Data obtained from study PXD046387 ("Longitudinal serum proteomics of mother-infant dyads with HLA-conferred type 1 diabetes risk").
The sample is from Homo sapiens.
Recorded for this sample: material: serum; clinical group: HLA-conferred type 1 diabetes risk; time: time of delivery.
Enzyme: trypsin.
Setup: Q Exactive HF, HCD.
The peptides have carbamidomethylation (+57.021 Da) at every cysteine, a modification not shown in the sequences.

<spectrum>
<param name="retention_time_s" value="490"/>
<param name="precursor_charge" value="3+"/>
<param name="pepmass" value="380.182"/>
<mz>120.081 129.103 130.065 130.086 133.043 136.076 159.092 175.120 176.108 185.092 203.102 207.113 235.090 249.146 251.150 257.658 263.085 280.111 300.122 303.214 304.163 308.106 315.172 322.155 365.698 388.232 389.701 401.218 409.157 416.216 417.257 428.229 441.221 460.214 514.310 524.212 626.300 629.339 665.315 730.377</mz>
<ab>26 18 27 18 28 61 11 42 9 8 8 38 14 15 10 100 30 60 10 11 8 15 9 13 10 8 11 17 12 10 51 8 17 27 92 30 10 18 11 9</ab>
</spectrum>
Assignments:
120.081 imm(F)
133.043 a1
175.120 y1
185.092 internal TT-H2O
203.102 internal TT
249.146 y4-NH3 2+
257.658 y4 2+
280.111 a2
303.214 y2
308.106 b2
315.172 y5 2+
365.698 y6 2+
409.157 b3
416.216 y7 2+
417.257 y3
514.310 y4
629.339 y5
730.377 y6
Peptide: CFTTDPNKR
Certainty: very strong, 99%
Formula: C47H75N15O16S | Theoretical neutral mass: 1137.5237 Da | Matched intensity: 56% | Bond coverage: 7 of 8 | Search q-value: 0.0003 | Protein: Plasminogen (PLG, P00747) | Taxon: Homo sapiens | Observed mass: 1137.524 Da | Termini: one end was not made by the enzyme